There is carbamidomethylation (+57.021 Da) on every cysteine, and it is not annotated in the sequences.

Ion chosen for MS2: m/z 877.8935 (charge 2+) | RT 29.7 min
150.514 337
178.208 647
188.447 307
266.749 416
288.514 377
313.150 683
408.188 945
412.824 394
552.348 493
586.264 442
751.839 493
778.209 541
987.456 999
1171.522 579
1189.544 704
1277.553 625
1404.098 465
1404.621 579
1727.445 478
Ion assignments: internal-PGAS 313.150; b5 408.188; y10-H2O²⁺ 586.264; y10-H2O 1171.522; y10 1189.544; y13 1404.621
Proposed sequence: (pyro)-QAAPGASWAM(ox)DSGHEIK (confidence 55%); alternatively another sequence or form (confidence 45%)

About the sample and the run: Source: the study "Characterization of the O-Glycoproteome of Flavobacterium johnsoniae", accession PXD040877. organism=Flavobacterium johnsoniae UW101. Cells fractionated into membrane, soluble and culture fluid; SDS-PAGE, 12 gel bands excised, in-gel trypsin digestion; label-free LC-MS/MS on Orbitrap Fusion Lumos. Experimental condition: strain: UW101; extract: SDS-PAGE gel bands, trypsin digest. Digestion: trypsin. Acquired on Orbitrap Fusion Lumos.